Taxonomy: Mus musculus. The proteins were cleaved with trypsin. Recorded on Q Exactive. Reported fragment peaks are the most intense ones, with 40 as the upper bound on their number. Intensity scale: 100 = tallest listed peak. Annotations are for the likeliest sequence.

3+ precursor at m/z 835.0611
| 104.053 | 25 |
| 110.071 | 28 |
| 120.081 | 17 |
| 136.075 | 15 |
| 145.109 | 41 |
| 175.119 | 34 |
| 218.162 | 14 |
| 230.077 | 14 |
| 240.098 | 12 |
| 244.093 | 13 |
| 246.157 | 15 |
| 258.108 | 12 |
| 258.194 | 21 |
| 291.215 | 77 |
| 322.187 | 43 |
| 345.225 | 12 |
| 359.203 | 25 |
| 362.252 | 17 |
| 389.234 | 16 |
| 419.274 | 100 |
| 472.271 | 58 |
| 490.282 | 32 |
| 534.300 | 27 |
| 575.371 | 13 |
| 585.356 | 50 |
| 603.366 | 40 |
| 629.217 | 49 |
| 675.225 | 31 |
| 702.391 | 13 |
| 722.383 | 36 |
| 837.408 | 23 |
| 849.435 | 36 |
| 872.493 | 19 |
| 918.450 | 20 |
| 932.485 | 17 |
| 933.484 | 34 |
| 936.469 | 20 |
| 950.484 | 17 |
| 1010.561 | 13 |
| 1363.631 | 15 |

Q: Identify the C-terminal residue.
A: K = lysine.

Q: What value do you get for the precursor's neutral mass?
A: A neutral mass of 2502.161 Da follows from (m/z − 1.00728) × 3.

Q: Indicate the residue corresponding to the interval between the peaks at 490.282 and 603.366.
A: The difference is 113.084, which corresponds to leucine or isoleucine (L/I), residue mass 113.084.

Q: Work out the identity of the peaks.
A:
291.22	y1 +K(itraq4)
362.25	y2 +A
419.27	y3 +G
534.30	y4 +D
722.38	y6 +ST
837.41	y7 +D
950.48	y8 +L
258.19	b1 +(itraq4)-L
389.23	b2 +M
490.28	b3 +T
603.37	b4 +I
849.44	b6 +MD
936.47	b7 +S
345.23	y2-17
932.49	y8-18
472.27	b3-18
585.36	b4-18
918.45	b7-18
575.37	a4
230.08	int(ND)
240.10	int(QE-18)
244.09	int(DQ)
258.11	int(QE)
104.05	Imm-M
145.11	tag ion

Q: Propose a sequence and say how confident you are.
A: (itraq4)-LMTIMDSMNDQELDSTDGAK(itraq4), probability 99%

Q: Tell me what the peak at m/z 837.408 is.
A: That's y7 at m/z 837.408, in other words the last 7 residues (DSTDGAK), charge 1+.

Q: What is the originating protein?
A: Signal recognition particle subunit SRP54 (Srp54, P14576), residues 375 to 394 (other genes whose proteins hold it: 1).

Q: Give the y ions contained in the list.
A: y1, y2, y3, y4, y6, y7 and y8.

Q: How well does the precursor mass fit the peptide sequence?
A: From the calculated m/z, 835.0583, an error of +3.3 ppm follows.